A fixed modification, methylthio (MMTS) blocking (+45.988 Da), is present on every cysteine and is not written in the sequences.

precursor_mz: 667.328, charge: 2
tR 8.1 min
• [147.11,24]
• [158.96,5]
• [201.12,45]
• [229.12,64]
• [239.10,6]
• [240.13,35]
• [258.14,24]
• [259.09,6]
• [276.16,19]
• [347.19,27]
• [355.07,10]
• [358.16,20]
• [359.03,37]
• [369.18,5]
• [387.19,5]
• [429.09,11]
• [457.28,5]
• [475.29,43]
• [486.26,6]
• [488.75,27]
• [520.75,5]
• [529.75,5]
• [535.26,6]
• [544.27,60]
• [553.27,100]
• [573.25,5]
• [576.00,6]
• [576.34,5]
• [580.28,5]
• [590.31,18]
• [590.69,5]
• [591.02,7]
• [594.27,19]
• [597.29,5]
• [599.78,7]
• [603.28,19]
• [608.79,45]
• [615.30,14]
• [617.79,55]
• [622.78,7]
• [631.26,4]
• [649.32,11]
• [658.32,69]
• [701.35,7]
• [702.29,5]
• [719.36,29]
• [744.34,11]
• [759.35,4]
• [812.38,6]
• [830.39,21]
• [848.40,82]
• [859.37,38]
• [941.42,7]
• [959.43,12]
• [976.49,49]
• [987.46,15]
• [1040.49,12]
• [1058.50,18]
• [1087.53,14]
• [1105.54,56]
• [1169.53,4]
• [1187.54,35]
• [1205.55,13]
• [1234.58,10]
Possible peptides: {"VEEKEEDKAEK": 0.99}
Modifications: none
Elemental formula: C55H92N14O24
Calculated monoisotopic mass: 1332.6409 Da
Cleavages seen: 10 of 10
Protein: Nuclear receptor corepressor 1 (Ncor1, Q60974)
Protein's organism: Mus musculus
Neutral mass: 1332.641 Da
Stretches of unproven order: none
Annotated peaks: 147.11: y_1, 276.16: y_2, 347.19: y_3, 475.29: y_4, 590.31: y_5, 719.36: y_6, 848.40: y_7, 976.49: y_8, 488.75: y_8^2, 1105.54: y_9, 553.27: y_9^2, 1234.58: y_10, 617.79: y_10^2, 229.12: b_2, 358.16: b_3, 486.26: b_4, 615.30: b_5, 744.34: b_6, 859.37: b_7, 987.46: b_8, 1058.50: b_9, 529.75: b_9^2, 1187.54: b_10, 594.27: b_10^2, 258.14: y_2-18, 457.28: y_4-18, 701.35: y_6-18, 830.39: y_7-18, 1087.53: y_9-18, 544.27: y_9-18^2, 608.79: y_10-18^2, 597.29: b_5-18, 1040.49: b_9-18, 520.75: b_9-18^2, 1169.53: b_10-18, 201.12: a_2, 658.32: precursor-18^2, 259.09: int. EE, 369.18: int. EEK-18, 387.19: int. EEK

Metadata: Species: Mus musculus. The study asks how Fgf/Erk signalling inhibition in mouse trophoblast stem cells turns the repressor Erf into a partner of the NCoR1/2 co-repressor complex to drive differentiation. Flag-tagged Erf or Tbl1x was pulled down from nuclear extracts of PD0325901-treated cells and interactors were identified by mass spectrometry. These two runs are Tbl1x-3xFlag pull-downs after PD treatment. Conditions of this sample: strain: TSGFP trophoblast stem cell line; material: trophoblast stem cells; genotype: Tbl1x-3xFlag overexpression; treatment: PD0325901; dose: 3 µM; extract: anti-FLAG co-immunoprecipitation of nuclear extract, on-bead digest; method: Orbitrap Fusion Lumos. Protein cleavage by trypsin. How were the ions fragmented? By HCD.